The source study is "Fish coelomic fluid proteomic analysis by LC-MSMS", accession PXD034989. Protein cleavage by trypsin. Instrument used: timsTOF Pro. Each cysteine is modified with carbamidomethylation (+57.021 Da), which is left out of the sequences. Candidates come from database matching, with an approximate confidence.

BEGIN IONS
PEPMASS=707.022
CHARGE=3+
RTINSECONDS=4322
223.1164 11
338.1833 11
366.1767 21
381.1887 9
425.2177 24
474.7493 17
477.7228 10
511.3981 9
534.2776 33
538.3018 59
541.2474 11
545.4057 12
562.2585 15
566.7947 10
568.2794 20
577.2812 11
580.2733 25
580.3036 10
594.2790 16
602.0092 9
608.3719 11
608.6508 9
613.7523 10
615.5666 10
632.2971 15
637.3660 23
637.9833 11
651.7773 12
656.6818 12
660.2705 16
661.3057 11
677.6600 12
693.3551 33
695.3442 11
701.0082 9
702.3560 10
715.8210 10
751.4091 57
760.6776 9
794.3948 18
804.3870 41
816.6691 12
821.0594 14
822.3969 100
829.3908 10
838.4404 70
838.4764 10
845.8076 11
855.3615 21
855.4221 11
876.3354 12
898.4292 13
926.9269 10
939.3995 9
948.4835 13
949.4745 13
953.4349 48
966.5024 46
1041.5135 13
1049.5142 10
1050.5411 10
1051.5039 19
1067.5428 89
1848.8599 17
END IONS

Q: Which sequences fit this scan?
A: EHVVDLEMVTQSNVLSYR
Reliability: secure

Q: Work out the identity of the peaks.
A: 338.1833 = y2; 366.1767 = b3; 425.2177 = y3; 474.7493 = y8-18^2; 534.2776 = y9^2; 538.3018 = y4; 562.2585 = b5-18; 568.2794 = b10-18^2; 577.2812 = b10^2; 580.2733 = b5; 632.2971 = b11-18^2; 637.3660 = y5; 693.3551 = b6; 701.0082 = precursor-18^3; 751.4091 = y6; 804.3870 = b7-18; 822.3969 = b7; 838.4404 = y7; 948.4835 = y8-18; 949.4745 = y8-17; 953.4349 = b8; 966.5024 = y8; 1067.5428 = y9

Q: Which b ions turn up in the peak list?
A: b3, b5, b6, b7, b8 and b10.

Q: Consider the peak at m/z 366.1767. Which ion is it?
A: Peak at m/z 366.1767, assigned b3: the first 3 residues (EHV), charge 1+.